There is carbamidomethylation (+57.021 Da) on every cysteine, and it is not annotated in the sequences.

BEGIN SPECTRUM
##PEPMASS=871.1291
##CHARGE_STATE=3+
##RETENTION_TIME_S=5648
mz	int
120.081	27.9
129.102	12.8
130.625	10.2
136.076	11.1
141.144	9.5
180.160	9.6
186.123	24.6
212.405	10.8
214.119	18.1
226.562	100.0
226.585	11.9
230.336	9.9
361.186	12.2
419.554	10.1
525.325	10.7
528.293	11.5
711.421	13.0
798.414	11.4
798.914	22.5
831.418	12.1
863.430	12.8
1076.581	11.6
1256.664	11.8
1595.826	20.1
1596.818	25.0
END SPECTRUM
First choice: NVFFNPILAPGGGATEMAISVGLHAK
Est. probability: 60%
Other possibilities: -
Explained peaks: 525.325 [y5], 711.421 [y7], 1256.664 [y12], 1595.826 [y17], 798.414 [y17²⁺], 214.119 [b2], 361.186 [b3], 129.102 [y1-H2O], 186.123 [a2], 120.081 [imm F], 1596.818 [y17 isotope]

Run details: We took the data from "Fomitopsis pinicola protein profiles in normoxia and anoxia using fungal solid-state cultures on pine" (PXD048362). Sample species: Fomitopsis pinicola. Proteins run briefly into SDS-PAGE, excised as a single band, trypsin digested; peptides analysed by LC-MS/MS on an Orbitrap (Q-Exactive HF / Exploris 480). Protein cleavage by trypsin. Spectrometer: Orbitrap Exploris 480.